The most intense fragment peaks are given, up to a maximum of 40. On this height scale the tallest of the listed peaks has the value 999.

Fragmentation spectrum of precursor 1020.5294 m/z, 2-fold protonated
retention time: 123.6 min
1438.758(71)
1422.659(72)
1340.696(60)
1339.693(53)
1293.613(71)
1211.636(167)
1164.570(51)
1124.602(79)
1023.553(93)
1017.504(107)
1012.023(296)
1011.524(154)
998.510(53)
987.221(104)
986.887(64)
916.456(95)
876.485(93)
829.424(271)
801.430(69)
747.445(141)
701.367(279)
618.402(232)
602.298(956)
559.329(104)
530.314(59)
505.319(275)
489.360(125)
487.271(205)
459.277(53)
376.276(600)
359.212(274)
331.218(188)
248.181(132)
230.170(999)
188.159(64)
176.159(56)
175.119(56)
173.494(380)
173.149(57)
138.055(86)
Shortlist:
1. [+229.1629]-EQDVQSTFEEIEK[+229.1629] (0.99)
Formula: C83[13C]8H144N18[15N]2O32
Precursor mass error: -1.1 ppm
Intensity explained: 82%
Species: Sus scrofa
Observed mass: 2039.044 Da
Peaks accounted for:
tag ion: 230.170
b3: 602.298
y1: 376.276
p-NH3^2: 1012.023
b4: 701.367
y2: 505.319
b1: 359.212
b5: 829.424
y3: 618.402
b2: 487.271
a1: 331.218
y8: 1211.636
p-H2O^2: 1011.524
y4: 747.445
b7: 1017.504
b6: 916.456
y6: 1023.553
y5: 876.485
y7: 1124.602
b10: 1422.659
y10: 1438.758
b9: 1293.613
a5: 801.430
y9 iso1: 1340.696
a2: 459.277
y9: 1339.693
b8: 1164.570

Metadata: The sample was sourced from Sus scrofa domesticus. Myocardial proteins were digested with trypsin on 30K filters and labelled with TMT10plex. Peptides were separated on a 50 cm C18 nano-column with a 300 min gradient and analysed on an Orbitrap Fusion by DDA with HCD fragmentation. The sample: strain: Large White; material: myocardial tissue. Protease used: trypsin. Measured on Orbitrap Fusion (HCD).